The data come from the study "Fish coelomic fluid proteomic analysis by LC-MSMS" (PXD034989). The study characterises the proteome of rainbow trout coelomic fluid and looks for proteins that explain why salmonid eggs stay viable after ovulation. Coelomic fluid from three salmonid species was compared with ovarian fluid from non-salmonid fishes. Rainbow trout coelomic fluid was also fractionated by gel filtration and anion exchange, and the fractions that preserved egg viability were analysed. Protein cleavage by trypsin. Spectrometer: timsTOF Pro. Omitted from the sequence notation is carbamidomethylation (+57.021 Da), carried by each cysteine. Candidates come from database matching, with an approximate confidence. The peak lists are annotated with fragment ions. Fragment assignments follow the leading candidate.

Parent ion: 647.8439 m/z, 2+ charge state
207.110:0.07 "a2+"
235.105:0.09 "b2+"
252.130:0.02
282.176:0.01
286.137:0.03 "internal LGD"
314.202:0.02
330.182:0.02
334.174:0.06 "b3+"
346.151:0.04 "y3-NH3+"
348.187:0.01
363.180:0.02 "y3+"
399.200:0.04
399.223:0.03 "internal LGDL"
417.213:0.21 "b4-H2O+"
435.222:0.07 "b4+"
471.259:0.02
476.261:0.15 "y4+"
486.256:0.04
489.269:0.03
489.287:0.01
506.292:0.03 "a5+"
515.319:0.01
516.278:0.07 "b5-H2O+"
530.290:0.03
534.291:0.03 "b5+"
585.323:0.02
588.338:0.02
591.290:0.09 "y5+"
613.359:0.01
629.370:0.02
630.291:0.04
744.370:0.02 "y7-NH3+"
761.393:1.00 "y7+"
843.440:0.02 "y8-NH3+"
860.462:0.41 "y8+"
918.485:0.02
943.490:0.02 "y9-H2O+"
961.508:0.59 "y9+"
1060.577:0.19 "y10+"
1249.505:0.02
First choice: SFVTVLGDLMGR [very high, 99%]
Modified residues: none | Elemental formula: C57H95N15O17S | Theoretical neutral mass: 1293.6751 Da | Mass error: -1.4 ppm | Matched intensity: 88% | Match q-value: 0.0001 | Precursor neutral mass: 1293.673 Da | Residues the ladder does not order: S1-F2, L6-G7, M10-R12